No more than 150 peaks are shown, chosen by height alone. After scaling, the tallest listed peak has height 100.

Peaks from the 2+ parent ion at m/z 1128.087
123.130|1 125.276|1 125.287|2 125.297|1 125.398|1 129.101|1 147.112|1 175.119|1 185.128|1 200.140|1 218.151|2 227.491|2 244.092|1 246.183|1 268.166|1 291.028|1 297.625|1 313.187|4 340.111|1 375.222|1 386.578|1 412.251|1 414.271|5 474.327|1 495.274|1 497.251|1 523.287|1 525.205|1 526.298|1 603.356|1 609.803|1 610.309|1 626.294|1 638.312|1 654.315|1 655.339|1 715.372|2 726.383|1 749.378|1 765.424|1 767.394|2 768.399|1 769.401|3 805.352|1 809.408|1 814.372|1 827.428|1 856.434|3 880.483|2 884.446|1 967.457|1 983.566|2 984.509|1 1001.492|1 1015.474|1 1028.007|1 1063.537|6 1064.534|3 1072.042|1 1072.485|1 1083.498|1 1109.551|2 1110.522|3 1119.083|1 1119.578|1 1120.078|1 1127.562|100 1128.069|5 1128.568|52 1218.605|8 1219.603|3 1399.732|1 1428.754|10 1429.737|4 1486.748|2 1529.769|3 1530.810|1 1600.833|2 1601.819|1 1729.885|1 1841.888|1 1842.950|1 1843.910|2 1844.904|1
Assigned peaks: y1 (147.112) | y2 (218.151) | y4 (414.271) | y7 (769.401) | y8 (856.434) | y9 (984.509) | y11 (1218.605) | y11^2+ (609.803) | y13 (1428.754) | y14 (1529.769) | y15 (1600.833) | y16 (1729.885) | y17 (1843.910) | b2 (185.128) | b3 (313.187) | b4 (412.251) | b5 (526.298) | b6 (655.339) | b7 (726.383) | b8 (827.428) | b13 (1399.732) | b14 (1486.748) | b17 (1841.888) | y1-H2O (129.101) | y2-H2O (200.140) | y9-NH3 (967.457) | b6-NH3 (638.312) | b8-H2O (809.408) | p-H2O^2+ (1119.083) | internal NE (244.092) | internal PVA (268.166) | y11^2+ isotope (610.309) | p-H2O^2+ isotope (1119.578) | p-H2O^2+ 2nd isotope (1120.078) | y11 isotope (1219.603) | y17 isotope (1844.904)
ID: LAQVNEATPLPHQSPEEPVAK (99%)
Modifications: none; Elemental formula: C99H159N27O33; Matched intensity: 24%; Protein: MYB binding protein 1a (MYBBP1A, E1BKX3); Taxon: Bos taurus; Observed mass: 2254.159 Da; Residues whose order the peaks leave open: L1-A2, P9-L10, P11-H12, P15-E17, P18-V19

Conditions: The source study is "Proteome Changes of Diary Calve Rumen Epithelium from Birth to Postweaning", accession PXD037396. Material from Bos taurus was analysed. Conditions of this sample: strain: Holstein; material: rumen epithelium. Digestion of the proteins employed trypsin. For these measurements the instrument was Q Exactive HF and fragmentation was done by HCD.